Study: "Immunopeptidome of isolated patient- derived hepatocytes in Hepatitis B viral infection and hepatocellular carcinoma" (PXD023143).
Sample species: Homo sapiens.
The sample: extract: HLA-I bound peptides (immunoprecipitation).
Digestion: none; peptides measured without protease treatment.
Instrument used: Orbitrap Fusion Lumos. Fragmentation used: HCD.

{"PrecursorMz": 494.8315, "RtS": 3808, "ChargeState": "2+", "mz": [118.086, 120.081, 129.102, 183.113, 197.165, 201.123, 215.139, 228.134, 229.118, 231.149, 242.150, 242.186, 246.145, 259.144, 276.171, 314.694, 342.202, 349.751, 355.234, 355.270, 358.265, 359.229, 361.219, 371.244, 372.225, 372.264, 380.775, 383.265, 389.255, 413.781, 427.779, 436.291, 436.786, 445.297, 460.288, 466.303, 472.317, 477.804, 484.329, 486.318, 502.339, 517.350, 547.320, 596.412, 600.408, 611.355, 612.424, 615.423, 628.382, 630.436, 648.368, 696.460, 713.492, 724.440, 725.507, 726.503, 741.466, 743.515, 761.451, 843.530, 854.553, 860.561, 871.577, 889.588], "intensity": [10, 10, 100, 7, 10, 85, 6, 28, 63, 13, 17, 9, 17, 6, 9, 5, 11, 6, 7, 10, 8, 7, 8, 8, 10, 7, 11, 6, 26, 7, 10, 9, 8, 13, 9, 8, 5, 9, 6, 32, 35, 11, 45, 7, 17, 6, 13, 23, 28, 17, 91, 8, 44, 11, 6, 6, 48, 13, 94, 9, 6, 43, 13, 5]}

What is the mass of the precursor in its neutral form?
(m/z − 1.00728) × 2 = 987.648 Da.

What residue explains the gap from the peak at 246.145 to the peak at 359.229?
A residue mass of 113.084, that of leucine or isoleucine (L/I), matches the observed gap of 113.084.

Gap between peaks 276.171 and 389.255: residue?
For a gap of 113.084, the match is leucine or isoleucine (L/I), with residue mass 113.084.

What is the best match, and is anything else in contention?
{"KFLKILQV": "99%"}

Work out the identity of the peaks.
y2-NH3 = 229.118, y6 = 713.492, y7 = 860.561, int FLKI = 502.339, parent-NH3++ = 486.318, y2-H2O = 228.134, b3 = 389.255, y5 = 600.408, b5 = 630.436, y2 = 246.145, b6 = 743.515, b7 = 871.577, b5-H2O = 612.424, y3-NH3 = 342.202, b4 = 517.350, b7-NH3++ = 427.779, int LKI = 355.270, y1 = 118.086, F immonium = 120.081, b3-NH3 = 372.225, b7++ = 436.291, y7-NH3 = 843.530, b2 = 276.171, y6-NH3 = 696.460, b3-H2O = 371.244, y3 = 359.229, int ILQ = 355.234, b6++ = 372.264, b2-NH3 = 259.144, b6-H2O = 725.507, b7-NH3 = 854.553, y4 = 472.317

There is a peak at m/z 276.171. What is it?
m/z 276.171 corresponds to b2, i.e. the first 2 residues (KF), charge 1+.

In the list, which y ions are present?
y1, y2, y3, y4, y5, y6 and y7.

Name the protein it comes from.
Exportin-6 (XPO6, Q96QU8), residues 891 to 898.